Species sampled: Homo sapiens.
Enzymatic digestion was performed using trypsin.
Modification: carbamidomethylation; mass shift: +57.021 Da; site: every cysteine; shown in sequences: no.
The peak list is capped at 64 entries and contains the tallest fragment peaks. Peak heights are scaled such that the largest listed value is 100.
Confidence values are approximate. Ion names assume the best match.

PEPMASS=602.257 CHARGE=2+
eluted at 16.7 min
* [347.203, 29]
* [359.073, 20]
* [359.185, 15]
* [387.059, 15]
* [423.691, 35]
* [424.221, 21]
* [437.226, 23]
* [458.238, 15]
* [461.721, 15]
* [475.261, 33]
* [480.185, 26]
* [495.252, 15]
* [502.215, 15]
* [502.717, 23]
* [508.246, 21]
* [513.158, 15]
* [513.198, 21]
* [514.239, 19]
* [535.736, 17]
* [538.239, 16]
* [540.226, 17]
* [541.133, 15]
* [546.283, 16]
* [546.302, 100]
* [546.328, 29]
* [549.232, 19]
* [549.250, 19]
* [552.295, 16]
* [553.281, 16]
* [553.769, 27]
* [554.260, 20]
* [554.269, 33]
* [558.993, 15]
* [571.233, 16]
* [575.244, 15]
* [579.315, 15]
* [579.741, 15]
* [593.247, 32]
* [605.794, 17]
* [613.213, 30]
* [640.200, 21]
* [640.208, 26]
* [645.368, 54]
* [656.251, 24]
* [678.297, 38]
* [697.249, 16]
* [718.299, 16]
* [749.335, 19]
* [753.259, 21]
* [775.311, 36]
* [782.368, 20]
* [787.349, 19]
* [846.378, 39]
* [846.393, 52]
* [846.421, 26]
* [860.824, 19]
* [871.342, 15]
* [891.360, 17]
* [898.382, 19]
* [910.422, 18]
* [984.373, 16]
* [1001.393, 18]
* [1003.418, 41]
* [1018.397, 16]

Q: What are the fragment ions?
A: 347.203 = y3, 475.261 = y4, 546.302 = y5, 645.368 = y6, 1003.418 = y8, 502.215 = y8++, 458.238 = y4-NH3, 541.133 = b4-H2O, 640.200 = b5-H2O, 593.247 = prec-H2O++

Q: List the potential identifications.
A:
* EADY(+79.97)VAQATR (prob. 99%)

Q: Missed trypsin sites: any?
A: No site was missed.